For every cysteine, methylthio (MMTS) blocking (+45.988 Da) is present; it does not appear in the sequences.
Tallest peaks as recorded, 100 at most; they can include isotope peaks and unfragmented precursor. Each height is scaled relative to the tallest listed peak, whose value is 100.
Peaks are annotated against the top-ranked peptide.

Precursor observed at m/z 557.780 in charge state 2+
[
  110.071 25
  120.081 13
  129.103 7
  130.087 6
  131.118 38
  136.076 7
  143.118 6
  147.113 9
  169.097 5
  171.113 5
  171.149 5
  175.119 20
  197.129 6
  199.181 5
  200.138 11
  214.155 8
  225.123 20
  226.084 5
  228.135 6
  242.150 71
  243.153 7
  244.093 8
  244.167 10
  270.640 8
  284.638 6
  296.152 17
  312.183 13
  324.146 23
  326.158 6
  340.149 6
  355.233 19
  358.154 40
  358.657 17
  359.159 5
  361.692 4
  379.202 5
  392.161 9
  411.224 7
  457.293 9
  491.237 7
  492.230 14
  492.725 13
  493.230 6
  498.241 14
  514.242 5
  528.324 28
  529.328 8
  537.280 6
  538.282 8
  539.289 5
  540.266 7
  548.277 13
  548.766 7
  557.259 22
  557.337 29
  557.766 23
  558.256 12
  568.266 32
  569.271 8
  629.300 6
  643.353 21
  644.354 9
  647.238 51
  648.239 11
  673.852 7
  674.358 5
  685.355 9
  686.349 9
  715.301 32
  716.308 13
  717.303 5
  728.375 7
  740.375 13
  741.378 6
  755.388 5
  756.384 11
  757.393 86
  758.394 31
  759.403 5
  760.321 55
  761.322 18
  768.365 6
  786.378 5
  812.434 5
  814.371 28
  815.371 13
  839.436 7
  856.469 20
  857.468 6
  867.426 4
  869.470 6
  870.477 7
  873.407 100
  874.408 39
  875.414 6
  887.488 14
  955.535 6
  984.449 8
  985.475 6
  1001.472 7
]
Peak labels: 175.12 (y1 +R), 498.24 (y4 +GEH), 647.24 (y5 +C), 760.32 (y6 +L), 873.41 (y7 +L), 1001.47 (y8 +Q), 242.15 (b2 +LQ), 355.23 (b3 +L), 984.45 (y8-NH3), 492.23 (y8-H2O^2), 492.73 (y8-NH3^2), 225.12 (b2-NH3), 214.16 (a2), 110.07 (immonium H), 243.15 (b2 M+1), 493.23 (y8-NH3^2 M+1), 648.24 (y5 M+1), 761.32 (y6 M+1), 874.41 (y7 M+1), 875.41 (y7 M+2)
Sequence: LQLLCGEHR (confidence 99%)
Mods: only the fixed ones; Formula: C46H79N15O13S2; Backbone bonds with an ion: 6 of 8; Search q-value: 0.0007; Observed mass: 1113.545 Da; Stretches of unproven order: G6-H8
Apparently also in the isolation window: HWPFM(+15.99)VVNDAGRPK (3+, m/z 557.28): 147.11 (y1), 244.17 (y2), 324.15 (b2), 528.32 (y5), 568.27 (b4), 643.35 (y6), 715.30 (b5), 757.39 (y7), 814.37 (b6), 856.47 (y8), 955.54 (y9)

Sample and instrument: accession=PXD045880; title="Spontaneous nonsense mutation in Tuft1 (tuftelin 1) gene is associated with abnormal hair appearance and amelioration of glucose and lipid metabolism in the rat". Sample from Rattus norvegicus. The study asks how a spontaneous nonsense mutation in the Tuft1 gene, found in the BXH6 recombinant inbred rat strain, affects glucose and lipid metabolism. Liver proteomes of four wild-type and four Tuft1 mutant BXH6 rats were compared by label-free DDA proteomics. The sample: strain: BXH6 recombinant inbred; material: liver; genotype: Tuft1 nonsense mutant. Enzyme used for proteolysis: trypsin. The mass spectrometer used was Orbitrap Exploris 480, with HCD as the fragmentation method.